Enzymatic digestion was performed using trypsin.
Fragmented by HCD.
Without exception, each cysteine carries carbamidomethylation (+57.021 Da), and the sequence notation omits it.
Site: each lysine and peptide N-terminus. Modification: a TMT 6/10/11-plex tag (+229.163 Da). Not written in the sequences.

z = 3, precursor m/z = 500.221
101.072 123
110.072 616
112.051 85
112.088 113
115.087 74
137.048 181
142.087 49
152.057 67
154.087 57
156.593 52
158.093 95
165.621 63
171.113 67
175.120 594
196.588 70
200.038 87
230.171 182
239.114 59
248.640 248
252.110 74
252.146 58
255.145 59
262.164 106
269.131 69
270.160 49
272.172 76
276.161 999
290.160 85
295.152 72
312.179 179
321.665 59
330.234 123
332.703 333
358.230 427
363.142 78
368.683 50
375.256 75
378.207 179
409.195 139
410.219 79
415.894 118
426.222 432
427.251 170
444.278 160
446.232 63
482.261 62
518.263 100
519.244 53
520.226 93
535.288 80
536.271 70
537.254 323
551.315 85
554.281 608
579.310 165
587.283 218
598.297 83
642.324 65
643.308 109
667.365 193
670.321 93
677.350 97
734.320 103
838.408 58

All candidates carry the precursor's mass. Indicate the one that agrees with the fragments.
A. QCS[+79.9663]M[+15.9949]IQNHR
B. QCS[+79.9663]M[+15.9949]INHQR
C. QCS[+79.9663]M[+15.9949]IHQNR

A = QCS[+79.9663]M[+15.9949]IQNHR. Counting the matched b and y ions gives 8 for A, 5 for B and 5 for C.

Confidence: almost certain
Assignments: y1 (175.120), y2 (312.179), y2^2+ (156.593), y3 (426.222), y4 (554.281), y5 (667.365), b1 (358.230), b2 (518.263), y1-NH3 (158.093), y2-NH3 (295.152), y3-NH3 (409.195), y4-H2O (536.271), y4-NH3 (537.254), y4-NH3^2+ (269.131), b3-H3PO4 (587.283), b4-H3PO4 (734.320), a1 (330.234), internal NH (252.110), Q immonium (101.072), H immonium (110.072), R-NH3 immonium (112.088), intact tag (230.171)